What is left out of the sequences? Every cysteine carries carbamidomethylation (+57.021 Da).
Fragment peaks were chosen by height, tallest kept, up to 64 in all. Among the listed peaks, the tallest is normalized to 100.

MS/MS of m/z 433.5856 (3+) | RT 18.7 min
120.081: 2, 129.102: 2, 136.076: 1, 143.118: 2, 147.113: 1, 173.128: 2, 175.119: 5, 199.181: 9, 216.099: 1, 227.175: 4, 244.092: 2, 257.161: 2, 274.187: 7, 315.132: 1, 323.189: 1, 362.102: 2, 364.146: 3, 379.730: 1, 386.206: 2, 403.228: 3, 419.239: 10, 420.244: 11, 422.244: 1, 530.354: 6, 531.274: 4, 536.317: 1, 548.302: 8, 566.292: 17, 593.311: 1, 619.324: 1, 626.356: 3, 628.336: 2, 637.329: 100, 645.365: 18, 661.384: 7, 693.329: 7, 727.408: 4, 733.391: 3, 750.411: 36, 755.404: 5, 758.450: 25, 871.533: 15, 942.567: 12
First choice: INEALLDQVKR
How sure: highly likely
Lower-ranked matches: none
Elemental formula: C56H99N17O18
Error: -0.3 ppm
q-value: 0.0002
Protein: RNA helicase (PPAR00522_LOCUS5932, A0A7S0UVH6)
Location: 580-590
Order taken from the database: I1-N2, D7-K10
Explained peaks: 175.119 -> y1, 645.365 -> y5, 323.189 -> y5^2, 758.450 -> y6, 379.730 -> y6^2, 871.533 -> y7, 942.567 -> y8, 536.317 -> y9^2, 257.161 -> y4-NH3^2, 628.336 -> y5-NH3, 315.132 -> int. NEA

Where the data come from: Species: Polytomella sp. SAG 198.80. Proteolytic enzyme: trypsin. What were the spectra measured on? Q Exactive HF.